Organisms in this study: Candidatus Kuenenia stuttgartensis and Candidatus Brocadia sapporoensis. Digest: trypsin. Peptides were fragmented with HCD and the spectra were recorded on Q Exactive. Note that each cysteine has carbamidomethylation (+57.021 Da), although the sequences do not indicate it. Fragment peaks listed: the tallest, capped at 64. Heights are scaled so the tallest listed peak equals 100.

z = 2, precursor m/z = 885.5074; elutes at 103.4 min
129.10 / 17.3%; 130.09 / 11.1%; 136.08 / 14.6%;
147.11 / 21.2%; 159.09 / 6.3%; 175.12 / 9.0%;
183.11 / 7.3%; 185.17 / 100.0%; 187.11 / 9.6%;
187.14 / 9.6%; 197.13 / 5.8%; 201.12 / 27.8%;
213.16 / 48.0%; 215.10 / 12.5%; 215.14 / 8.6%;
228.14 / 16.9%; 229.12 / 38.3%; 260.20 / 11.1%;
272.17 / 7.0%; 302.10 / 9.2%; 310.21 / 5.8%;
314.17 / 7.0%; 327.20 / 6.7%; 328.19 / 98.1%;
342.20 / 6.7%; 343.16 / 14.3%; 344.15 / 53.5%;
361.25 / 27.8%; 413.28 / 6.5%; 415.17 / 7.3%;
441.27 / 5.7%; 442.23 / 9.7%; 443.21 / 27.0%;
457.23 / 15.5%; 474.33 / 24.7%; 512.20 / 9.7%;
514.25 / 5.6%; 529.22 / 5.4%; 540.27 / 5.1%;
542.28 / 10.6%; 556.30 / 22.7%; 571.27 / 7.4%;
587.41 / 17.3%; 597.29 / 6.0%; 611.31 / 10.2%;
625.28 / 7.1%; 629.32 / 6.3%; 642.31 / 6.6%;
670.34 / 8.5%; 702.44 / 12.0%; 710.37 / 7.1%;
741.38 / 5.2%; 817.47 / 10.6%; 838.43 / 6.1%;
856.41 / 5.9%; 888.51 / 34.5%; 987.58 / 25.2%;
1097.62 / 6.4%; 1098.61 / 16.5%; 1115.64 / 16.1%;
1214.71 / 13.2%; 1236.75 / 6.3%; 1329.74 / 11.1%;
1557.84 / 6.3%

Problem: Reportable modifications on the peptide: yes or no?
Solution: No reportable modification.

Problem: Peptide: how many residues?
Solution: Peptide length = 16 residues.

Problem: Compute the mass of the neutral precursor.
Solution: 1769.000 Da, calculated as (m/z − 1.00728) × 2.

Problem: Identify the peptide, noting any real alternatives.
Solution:
1. VIDLDVQVADDILTIK 0.90

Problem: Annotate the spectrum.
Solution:
185.17 a2
328.19 b3
344.15 internal DLD
213.16 b2
229.12 internal ID
888.51 y8
361.25 y3
201.12 internal ID-CO
443.21 internal DLDV
987.58 y9
474.33 y4
556.30 b5
147.11 y1
587.41 y5
129.10 y1-H2O
228.14 internal VQ
1098.61 y10-NH3
1115.64 y10
457.23 internal IDLD
343.16 internal DVQ
1214.71 y11
215.10 internal DV
702.44 y6
130.09 y1-NH3
260.20 y2
1329.74 y12
817.47 y7
442.23 internal DVQV
187.14 internal LT-CO
187.11 internal DV-CO
302.10 internal ADD
215.14 internal LT
342.20 internal IDL
327.20 internal VQV
413.28 a4
1097.62 y10-H2O
1557.84 y14
197.13 internal LT-H2O
441.27 b4

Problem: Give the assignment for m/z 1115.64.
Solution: m/z: 1115.64 | Ion: y10 | Description: the last 10 residues (QVADDILTIK), charge 1+

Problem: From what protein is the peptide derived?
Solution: Small heat shock protein-like protein (hsp_3, A0A2C9CGA0, Kuenenia stuttgartiensis), residues 66 to 81; it is shared, with other genes numbering 1.

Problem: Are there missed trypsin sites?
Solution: Count: 0.

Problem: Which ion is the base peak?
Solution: The ion a2 gives the peak at m/z 185.17; it corresponds to the first 2 residues (VI), charge 1+, minus CO.